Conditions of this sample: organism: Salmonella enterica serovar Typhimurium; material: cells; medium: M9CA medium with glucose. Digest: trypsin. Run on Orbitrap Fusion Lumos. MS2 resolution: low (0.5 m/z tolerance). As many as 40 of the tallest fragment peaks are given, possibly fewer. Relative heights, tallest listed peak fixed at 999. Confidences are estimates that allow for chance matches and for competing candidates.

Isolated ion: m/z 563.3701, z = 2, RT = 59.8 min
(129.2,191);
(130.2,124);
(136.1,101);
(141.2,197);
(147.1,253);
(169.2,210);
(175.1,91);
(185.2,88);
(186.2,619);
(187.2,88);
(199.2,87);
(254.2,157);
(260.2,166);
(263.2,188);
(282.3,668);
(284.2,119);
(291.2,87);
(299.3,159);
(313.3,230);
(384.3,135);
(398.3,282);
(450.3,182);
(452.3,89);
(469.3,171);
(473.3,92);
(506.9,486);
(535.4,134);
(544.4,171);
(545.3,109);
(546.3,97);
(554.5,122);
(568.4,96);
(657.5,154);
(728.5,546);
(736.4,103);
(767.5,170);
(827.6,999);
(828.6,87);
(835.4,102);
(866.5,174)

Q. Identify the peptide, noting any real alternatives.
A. LK[Carbamidomethyl]VAIANVLK (prob. 0.90)

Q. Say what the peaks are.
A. y_1 at 147.1, y_2 at 260.2, y_4 at 473.3, y_5 at 544.4, y_6 at 657.5, y_7 at 728.5, y_8 at 827.6, y_9++ at 506.9, b_2 at 299.3, b_3 at 398.3, b_4 at 469.3, b_7 at 767.5, b_7++ at 384.3, b_8 at 866.5, y_1-H2O at 129.2, b_2-NH3 at 282.3, b_4-NH3 at 452.3, parent-H2O++ at 554.5, y_8 isotope at 828.6

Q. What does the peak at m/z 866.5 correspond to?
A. m/z 866.5 is assigned as b_8, that is, the first 8 residues (LKVAIANV), charge 1+.

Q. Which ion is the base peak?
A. For m/z 827.6, the assignment is y_8: the last 8 residues (VAIANVLK), charge 1+.